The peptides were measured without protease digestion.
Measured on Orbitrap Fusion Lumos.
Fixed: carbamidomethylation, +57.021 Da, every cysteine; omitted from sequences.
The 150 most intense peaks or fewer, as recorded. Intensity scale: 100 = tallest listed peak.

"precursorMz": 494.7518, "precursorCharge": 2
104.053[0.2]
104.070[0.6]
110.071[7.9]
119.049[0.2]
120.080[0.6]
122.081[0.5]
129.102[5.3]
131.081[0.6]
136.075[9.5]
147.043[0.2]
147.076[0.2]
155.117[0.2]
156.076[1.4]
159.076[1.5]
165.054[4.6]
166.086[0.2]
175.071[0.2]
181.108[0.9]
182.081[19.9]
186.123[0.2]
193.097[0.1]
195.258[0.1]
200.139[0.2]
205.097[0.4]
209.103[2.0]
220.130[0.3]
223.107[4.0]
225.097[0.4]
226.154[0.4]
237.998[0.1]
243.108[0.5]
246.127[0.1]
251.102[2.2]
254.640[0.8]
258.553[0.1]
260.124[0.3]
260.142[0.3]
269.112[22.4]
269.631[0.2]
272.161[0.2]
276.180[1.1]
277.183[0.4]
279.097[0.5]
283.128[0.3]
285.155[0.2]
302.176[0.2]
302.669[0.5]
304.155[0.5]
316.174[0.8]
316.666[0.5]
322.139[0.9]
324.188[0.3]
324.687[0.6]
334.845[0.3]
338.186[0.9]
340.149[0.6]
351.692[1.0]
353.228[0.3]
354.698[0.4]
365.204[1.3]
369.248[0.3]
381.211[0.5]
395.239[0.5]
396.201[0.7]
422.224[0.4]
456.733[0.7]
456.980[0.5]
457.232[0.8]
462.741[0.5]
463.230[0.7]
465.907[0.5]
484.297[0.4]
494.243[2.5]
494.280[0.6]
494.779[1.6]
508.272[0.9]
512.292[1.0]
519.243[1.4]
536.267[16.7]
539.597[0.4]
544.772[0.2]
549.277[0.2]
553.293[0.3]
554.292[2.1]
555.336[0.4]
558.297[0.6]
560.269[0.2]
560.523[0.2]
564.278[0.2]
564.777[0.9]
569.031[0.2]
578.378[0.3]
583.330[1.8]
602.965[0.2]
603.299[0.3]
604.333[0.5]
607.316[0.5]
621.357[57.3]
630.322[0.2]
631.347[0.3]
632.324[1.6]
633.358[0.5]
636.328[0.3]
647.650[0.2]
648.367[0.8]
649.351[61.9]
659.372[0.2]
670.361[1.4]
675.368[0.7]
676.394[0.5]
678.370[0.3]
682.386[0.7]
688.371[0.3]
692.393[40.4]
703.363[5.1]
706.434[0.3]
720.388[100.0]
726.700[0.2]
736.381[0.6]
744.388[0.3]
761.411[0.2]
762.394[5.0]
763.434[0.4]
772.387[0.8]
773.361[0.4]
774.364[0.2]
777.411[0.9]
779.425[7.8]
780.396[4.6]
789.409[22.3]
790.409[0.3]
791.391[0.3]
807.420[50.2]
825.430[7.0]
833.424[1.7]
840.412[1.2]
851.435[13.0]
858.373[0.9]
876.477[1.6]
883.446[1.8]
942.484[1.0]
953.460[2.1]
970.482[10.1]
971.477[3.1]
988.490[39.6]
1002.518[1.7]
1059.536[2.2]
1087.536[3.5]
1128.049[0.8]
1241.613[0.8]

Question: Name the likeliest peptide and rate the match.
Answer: HARGNLASY
How sure: 99%
Other contenders: none

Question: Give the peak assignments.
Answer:
  182.081 y1
  269.112 y2
  340.149 y3
  780.396 y7
  851.435 y8
  209.103 b2
  365.204 b3
  422.224 b4
  536.267 b5
  649.351 b6
  720.388 b7
  807.420 b8
  251.102 y2-H2O
  322.139 y3-H2O
  762.394 y7-H2O
  833.424 y8-H2O
  519.243 b5-NH3
  260.124 b5-NH3++
  631.347 b6-H2O
  632.324 b6-NH3
  316.174 b6-H2O++
  316.666 b6-NH3++
  703.363 b7-NH3
  351.692 b7-H2O++
  789.409 b8-H2O
  181.108 a2
  508.272 a5
  621.357 a6
  692.393 a7
  779.425 a8
  988.490 parent
  131.081 int AS-CO
  159.076 int AS
  272.161 int LAS
  285.155 int GNL
  110.071 immonium H
  136.075 immonium Y
  790.409 b8-H2O 13C

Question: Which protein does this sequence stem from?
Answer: Threonylcarbamoyladenosine tRNA methylthiotransferase (CDKAL1, Q5VV42, Homo sapiens), residues 225 to 233.